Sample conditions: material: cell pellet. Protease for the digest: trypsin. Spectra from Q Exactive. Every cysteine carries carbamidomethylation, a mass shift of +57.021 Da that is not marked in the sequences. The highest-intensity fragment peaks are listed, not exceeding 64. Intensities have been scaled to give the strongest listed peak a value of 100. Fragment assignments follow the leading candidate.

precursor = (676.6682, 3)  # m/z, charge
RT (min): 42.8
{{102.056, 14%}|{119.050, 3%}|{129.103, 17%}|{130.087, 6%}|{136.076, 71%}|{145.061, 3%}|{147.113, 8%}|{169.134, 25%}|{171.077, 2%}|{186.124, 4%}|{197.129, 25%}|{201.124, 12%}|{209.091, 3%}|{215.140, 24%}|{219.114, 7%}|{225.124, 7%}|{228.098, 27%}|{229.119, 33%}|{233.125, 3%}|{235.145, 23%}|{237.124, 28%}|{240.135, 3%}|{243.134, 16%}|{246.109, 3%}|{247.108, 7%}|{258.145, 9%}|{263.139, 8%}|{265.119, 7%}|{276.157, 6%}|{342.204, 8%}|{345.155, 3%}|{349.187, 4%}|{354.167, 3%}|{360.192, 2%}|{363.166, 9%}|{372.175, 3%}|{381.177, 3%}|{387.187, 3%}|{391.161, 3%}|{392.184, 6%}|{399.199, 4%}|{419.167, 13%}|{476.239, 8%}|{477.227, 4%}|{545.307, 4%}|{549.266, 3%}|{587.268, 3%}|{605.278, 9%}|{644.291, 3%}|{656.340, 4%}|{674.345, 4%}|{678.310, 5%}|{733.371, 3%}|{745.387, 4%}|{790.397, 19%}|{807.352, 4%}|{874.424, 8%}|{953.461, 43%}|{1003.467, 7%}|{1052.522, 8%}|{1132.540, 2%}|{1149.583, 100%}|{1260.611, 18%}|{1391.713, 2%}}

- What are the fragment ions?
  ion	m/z
y1	147.113
y2	276.157
y4	476.239
y5	605.278
y6	733.371
y7	790.397
y8	953.461
y8++	477.227
y9	1052.522
y10	1149.583
y12	1391.713
b2	145.061
b3	246.109
y1-H2O	129.103
y1-NH3	130.087
y2-H2O	258.145
y3-H2O	387.187
y5-H2O	587.268
y10-NH3	1132.540
y11-H2O	1260.611
b3-H2O	228.098
b4-H2O	391.161
int PV-CO	169.134
int GK	186.124
int PV	197.129
int VE-CO	201.124
int EL-CO	215.140
int EL-H2O	225.124
int VE	229.119
int YV-CO	235.145
int TY-CO	237.124
int EL	243.134
int TY-H2O	247.108
int YV	263.139
int TY	265.119
int VEL	342.204
int YGK	349.187
int ELE-H2O	354.167
int PVY	360.192
int ELE	372.175
int YVE	392.184
int PVYGK	545.307
imm(E)	102.056
imm(Y)	136.076

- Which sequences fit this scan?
  GSTYVELEPVYGKEAEEK
Probability correct: 99%

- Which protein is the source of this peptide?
  Major surface protein (FUT82_13720, A0AAE6IVI7, Treponema phagedenis), residues 264 to 281 (other genes whose proteins hold it: 1).